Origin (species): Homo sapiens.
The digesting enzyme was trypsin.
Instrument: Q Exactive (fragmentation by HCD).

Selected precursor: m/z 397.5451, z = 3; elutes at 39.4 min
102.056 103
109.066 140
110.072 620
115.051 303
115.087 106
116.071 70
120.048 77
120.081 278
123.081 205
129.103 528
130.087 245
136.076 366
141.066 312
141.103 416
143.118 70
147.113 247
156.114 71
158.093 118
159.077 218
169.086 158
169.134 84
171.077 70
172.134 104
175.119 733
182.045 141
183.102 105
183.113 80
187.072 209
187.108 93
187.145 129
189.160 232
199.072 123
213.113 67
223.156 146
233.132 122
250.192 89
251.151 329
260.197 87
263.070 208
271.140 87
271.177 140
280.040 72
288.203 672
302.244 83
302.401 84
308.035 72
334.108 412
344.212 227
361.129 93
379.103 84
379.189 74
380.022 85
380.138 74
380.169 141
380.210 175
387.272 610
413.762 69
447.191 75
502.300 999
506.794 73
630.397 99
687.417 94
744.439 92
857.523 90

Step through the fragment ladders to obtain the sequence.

Precursor (3+) at m/z 397.5451: neutral mass 1189.613 Da.

From the C-terminus, the y series, with water plus one proton (19.018) as its origin:
y1 175.119: +156.101 = R
y2 288.203: +113.084 = L/I
y3 387.272: +99.069 = V
y4 502.300: +115.028 = D
y ion 744.439: +242.139 = possibly E + L/I, or K + N
y ion 857.523: +113.084 = L/I
Last y ion to whole peptide (MH+): 333.10 = possibly M(+15.99) + W

Stepping through the b ions from the N-terminus, beginning from a proton (1.007):
b ion 187.072: +186.065 = possibly W, or A + D, or E + G
b ion 334.108: +147.036 = M(+15.99)
b ion 447.191: +113.083 = L/I

Putting the steps together: [gap 186.065]M[Oxidation]L[gap 242.139]DVLR. This is not a full sequence. Leu and Ile weigh the same, so both are written L.

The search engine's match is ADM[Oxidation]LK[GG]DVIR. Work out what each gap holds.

AD weighs 186.064, for the gap of 186.065.
K[GG] weighs 242.138, for the gap of 242.139.
Peptide mass: 1189.613 Da (calculated).

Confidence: 99%
Labelled peaks:
158.093,y1-NH3
159.077,a2
175.119,y1
187.072,b2
271.177,y2-NH3
288.203,y2
334.108,b3
387.272,y3
447.191,b4
502.300,y4
744.439,y5
857.523,y6